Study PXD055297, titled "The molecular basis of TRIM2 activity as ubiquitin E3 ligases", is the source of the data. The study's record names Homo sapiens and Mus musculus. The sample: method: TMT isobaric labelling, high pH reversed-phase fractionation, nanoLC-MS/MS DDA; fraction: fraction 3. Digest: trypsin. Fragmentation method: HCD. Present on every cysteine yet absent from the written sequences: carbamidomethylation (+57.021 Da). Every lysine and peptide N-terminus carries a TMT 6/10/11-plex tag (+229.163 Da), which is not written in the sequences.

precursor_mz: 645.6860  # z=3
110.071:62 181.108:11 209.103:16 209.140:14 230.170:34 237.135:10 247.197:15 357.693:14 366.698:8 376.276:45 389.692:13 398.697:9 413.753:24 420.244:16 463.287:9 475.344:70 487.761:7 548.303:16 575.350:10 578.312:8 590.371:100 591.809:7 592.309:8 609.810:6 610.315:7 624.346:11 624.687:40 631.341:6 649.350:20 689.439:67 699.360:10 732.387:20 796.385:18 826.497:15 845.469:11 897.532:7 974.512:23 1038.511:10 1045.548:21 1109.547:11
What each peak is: imm(H) = 110.071 | internal AH-CO = 181.108 | internal AH = 209.103 | internal HV-CO = 209.140 | cleaved tag = 230.170 | internal HV = 237.135 | y1 = 376.276 | y5++ = 413.753 | b1 = 420.244 | y2 = 475.344 | b2 = 548.303 | y3 = 590.371 | b3-H2O = 631.341 | b3 = 649.350 | y4 = 689.439 | b4-CH4SO = 732.387 | b4 = 796.385 | y5 = 826.497 | b5-CH4SO = 845.469 | y6 = 897.532 | b6-CH4SO = 974.512 | b6 = 1038.511 | b7-CH4SO = 1045.548 | b7 = 1109.547
Ranking:
* W[+3.9949]QTM[+15.9949]IEAHVDVK: 90%
Mods: oxidation to kynurenine on W1 and oxidation on M4; Calculated mass: 1934.0337 Da; Measured neutral mass: 1934.036 Da